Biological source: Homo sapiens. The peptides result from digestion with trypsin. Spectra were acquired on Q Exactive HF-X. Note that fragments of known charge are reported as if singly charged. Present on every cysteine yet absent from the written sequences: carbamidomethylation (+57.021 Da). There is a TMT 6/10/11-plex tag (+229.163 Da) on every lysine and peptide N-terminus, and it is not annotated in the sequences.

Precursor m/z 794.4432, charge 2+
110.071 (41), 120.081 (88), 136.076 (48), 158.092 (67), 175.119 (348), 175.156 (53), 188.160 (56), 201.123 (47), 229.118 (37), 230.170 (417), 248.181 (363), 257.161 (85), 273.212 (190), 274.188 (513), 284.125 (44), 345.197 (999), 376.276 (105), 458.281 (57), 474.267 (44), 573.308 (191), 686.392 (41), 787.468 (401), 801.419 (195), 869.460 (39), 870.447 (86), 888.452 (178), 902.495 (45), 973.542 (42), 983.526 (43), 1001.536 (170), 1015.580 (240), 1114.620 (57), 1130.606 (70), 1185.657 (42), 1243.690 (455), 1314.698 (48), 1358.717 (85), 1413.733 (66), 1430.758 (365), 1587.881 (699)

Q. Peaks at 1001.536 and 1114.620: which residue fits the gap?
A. The residue mass of leucine or isoleucine (L/I) is 113.084, which matches the gap of 113.084.

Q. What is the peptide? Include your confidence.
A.
* DLDLDSIIAEVR - 99%

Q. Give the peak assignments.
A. 158.09 y1-NH3, 175.12 y1, 201.12 int SI, 229.12 int LD, 230.17 intact tag, 257.16 y2-NH3, 274.19 y2, 345.20 b1, 458.28 b2, 474.27 y4, 573.31 b3, 686.39 b4, 787.47 y7, 801.42 b5, 870.45 b6-H2O, 888.45 b6, 902.50 y8, 973.54 a7, 983.53 b7-H2O, 1001.54 b7, 1015.58 y9, 1114.62 b8, 1130.61 y10, 1185.66 b9, 1243.69 y11, 1314.70 b10, 1587.88 precursor

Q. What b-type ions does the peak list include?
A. b1, b2, b3, b4, b5, b6, b7, b8, b9 and b10.

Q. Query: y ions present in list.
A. y1, y2, y4, y7, y8, y9, y10 and y11.

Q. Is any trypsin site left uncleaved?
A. None.

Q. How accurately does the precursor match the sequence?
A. Calculation gives m/z 794.4432, hence an error of 0.0 ppm.